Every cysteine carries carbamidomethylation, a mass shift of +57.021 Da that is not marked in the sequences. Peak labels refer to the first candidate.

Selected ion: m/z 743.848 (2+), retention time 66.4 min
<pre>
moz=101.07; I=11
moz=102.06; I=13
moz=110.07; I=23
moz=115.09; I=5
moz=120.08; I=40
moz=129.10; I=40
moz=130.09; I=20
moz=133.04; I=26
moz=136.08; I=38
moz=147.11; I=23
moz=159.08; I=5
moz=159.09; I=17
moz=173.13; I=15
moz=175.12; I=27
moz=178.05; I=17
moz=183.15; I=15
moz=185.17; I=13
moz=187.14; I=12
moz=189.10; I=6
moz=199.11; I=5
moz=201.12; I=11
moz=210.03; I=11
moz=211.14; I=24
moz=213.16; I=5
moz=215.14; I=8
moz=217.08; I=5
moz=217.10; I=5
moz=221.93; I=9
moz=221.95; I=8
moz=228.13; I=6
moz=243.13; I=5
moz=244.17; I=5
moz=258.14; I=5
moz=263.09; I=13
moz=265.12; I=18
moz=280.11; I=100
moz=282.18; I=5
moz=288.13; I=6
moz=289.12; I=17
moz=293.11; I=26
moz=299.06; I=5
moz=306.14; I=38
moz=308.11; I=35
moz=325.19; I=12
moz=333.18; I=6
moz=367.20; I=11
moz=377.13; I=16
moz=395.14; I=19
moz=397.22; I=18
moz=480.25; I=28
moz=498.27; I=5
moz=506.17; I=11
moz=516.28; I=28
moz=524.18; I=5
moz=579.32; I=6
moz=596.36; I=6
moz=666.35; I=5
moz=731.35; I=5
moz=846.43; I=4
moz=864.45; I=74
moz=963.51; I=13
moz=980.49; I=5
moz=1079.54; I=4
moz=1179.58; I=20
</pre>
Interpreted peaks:
* 147.11 = y1
* 333.18 = y3
* 480.25 = y4
* 579.32 = y5
* 666.35 = y6
* 864.45 = y8
* 963.51 = y9
* 1179.58 = y11
* 308.11 = b2
* 395.14 = b3
* 524.18 = b4
* 129.10 = y1-H2O
* 130.09 = y1-NH3
* 258.14 = y2-H2O
* 846.43 = y8-H2O
* 377.13 = b3-H2O
* 506.17 = b4-H2O
* 133.04 = a1
* 280.11 = a2
* 199.11 = internal-PT
* 217.08 = internal-SE
* 102.06 = imm(E)
* 120.08 = imm(F)
Match: CFSEVPTSVFGEK [99%]
Modified residues: only the fixed ones
Elemental formula: C66H99N15O22S
Bond coverage: 9 of 12
Order taken from the database: C1-F2, P6-T7, G11-E12

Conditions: The analysed material came from Homo sapiens. Fragmentation type: HCD.